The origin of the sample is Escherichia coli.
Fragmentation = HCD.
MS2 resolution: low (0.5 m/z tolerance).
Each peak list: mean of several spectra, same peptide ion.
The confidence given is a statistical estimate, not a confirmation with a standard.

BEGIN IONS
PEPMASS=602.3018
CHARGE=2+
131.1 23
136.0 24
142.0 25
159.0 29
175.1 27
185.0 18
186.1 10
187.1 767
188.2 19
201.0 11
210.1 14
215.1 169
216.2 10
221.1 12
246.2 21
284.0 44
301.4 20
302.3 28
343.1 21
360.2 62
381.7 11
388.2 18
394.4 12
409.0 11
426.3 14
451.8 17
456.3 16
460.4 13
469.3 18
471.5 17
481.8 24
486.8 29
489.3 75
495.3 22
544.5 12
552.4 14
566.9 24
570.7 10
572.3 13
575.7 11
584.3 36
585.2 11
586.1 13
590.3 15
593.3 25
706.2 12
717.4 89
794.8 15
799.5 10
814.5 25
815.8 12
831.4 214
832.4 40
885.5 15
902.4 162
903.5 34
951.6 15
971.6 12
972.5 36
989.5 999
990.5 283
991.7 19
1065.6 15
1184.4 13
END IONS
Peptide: TISANDLENAR (99%)
Mods: none; Chemical formula: C48H82N16O20; Monoisotopic mass: 1202.5891 Da; Source protein: UPF0194 membrane protein YbhG (ybhG, P75777); Residues: 142-152; Protein's organism: Escherichia coli; Residues the ladder does not order: T1-I2, D6-L7
Labelled peaks: 989.5 = y_9; 187.1 = a_2; 990.5 = y_9 isotope; 831.4 = y_7; 215.1 = b_2; 902.4 = y_8; 717.4 = y_6; 489.3 = y_4; 360.2 = y_3; 832.4 = y_7 isotope; 972.5 = y_9-NH3; 903.5 = y_8 isotope; 302.3 = b_3; 175.1 = y_1; 814.5 = y_7-NH3; 593.3 = p-H2O++; 495.3 = y_9++; 343.1 = y_3-NH3; 246.2 = y_2